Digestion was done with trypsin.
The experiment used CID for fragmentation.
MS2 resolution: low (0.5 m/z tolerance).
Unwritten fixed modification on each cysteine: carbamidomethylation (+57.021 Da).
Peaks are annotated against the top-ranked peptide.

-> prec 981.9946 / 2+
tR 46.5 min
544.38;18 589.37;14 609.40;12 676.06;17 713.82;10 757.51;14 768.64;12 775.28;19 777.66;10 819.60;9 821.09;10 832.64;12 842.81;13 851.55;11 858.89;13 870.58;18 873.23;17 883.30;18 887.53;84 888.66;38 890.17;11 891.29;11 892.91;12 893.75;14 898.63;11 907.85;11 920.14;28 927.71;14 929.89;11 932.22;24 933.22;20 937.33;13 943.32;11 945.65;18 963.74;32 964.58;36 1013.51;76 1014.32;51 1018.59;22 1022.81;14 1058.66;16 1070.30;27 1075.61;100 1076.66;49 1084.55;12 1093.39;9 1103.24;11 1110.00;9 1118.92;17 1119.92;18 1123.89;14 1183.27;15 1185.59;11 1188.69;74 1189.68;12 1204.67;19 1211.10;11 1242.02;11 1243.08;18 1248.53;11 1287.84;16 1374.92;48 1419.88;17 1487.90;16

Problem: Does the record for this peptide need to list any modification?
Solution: No reportable modification.

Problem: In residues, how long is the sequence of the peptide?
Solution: Residues: 18.

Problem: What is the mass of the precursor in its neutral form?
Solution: With 1.00728 as the proton mass, (m/z − 1.00728) × 2 = 1961.975 Da.

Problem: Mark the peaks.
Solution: 544.38: y(5), 589.37: b(5), 757.51: b(7)-H2O, 870.58: b(8)-H2O, 887.53: y(8), 945.65: b(9), 1018.59: y(9), 1058.66: b(10)-H2O, 1075.61: y(10), 1188.69: y(11), 1189.68: y(11) 13C, 1287.84: y(12), 1374.92: y(13), 1419.88: b(13), 1487.90: y(14)

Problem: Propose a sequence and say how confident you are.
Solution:
#1 MDKTISVIGMPMDLGQAR, 0.99